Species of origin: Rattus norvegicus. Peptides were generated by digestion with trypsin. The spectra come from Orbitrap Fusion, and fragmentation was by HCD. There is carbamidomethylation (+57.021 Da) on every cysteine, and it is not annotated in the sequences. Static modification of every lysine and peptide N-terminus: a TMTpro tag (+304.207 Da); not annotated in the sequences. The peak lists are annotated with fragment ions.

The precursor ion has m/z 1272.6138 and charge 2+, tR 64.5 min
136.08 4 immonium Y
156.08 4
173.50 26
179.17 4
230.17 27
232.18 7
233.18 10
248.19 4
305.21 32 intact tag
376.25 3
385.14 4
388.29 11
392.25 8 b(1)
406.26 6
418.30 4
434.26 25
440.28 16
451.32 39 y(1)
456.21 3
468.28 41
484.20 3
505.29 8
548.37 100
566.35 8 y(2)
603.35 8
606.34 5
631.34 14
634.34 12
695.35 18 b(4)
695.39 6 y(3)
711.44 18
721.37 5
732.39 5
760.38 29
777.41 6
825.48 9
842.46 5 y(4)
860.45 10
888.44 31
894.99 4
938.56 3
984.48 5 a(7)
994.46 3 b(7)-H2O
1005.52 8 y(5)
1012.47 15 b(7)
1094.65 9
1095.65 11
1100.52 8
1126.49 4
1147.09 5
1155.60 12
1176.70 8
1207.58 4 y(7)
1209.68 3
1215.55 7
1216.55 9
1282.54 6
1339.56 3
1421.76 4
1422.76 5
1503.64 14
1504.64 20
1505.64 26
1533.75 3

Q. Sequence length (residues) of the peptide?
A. Residue count: 17.

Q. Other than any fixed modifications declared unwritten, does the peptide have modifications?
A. No, none.

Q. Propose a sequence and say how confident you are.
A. STSDSTEPLDSDYFEDK
Confidence: very high, 99%

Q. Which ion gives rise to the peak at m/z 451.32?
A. At m/z 451.32: y(1), corresponding to the last residue (K), charge 1+.

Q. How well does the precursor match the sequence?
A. The calculated value is m/z 1272.6097, and the resulting error is +3.2 ppm.

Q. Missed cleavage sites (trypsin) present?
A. No missed sites.

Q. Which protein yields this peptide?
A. X-linked retinitis pigmentosa GTPase regulator (Rpgr, A0A8I6AFA8), residues 498 to 514; the same sequence is also encoded elsewhere (other genes: 1).